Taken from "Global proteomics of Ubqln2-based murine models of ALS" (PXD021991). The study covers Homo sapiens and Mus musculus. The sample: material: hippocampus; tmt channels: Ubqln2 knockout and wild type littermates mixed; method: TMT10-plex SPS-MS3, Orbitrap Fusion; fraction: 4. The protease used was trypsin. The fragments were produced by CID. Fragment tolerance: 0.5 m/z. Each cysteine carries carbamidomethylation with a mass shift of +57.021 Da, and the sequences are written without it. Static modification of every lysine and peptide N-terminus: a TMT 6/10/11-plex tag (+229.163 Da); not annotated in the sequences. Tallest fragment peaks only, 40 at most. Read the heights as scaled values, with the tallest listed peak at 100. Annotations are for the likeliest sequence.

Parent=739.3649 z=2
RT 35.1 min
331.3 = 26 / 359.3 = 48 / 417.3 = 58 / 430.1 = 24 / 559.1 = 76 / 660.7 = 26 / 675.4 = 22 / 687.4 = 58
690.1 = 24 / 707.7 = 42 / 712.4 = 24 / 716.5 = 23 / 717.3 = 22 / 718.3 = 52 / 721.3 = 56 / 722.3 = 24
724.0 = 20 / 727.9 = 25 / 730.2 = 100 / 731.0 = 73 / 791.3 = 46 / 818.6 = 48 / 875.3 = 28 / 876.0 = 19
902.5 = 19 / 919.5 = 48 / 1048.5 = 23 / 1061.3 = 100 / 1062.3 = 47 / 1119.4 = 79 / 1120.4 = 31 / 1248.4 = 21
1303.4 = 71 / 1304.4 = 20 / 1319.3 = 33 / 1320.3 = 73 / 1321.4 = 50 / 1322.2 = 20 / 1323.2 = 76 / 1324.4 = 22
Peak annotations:
y3 417.3
y7 791.3
y8 919.5
y9 1048.5
y10 1119.4
b1 359.3
b2 430.1
b3 559.1
b4 687.4
b5 818.6
b6 875.3
b8 1061.3
y8-NH3 902.5
a1 331.3
precursor-H2O 2+ 730.2
b8 13C 1062.3
y10 13C 1120.4
Hits:
1) EAEQMGGELER - 0.99
Cleavages seen: 7 of 10
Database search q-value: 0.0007
Protein's organism: Mus musculus
Observed mass: 1476.715 Da
Stretches of unproven order: G7-E8, L9-R11